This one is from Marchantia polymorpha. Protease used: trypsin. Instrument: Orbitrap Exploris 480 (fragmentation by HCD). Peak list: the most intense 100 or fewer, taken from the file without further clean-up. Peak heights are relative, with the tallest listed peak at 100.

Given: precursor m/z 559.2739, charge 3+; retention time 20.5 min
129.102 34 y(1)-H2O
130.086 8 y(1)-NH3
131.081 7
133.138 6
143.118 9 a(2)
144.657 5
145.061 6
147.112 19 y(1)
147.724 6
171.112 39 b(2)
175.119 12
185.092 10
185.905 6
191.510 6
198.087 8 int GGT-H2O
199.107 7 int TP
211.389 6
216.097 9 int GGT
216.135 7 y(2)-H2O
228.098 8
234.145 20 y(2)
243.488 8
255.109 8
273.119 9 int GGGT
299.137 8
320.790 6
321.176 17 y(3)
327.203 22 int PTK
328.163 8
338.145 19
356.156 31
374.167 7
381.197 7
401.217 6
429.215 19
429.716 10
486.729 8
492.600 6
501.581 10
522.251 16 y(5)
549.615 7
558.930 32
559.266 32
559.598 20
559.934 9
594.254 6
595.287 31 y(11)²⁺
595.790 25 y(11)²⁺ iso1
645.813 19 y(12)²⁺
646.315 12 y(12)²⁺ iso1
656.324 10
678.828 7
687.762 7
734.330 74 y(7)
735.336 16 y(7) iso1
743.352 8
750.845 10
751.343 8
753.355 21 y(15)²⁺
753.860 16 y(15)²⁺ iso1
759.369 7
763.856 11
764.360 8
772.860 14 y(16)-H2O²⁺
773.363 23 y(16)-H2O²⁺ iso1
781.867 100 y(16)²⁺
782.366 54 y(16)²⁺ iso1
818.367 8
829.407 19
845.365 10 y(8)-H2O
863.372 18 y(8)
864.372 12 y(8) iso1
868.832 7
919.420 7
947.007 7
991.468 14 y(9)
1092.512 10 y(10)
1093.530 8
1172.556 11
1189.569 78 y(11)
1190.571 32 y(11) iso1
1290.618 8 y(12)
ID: IGGGTTPTKEPDNSSSK 99%
Mods: none; Matched intensity: 63%; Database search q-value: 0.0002; Organism: Marchantia polymorpha; Neutral mass: 1674.800 Da; Specificity: one end was not made by the enzyme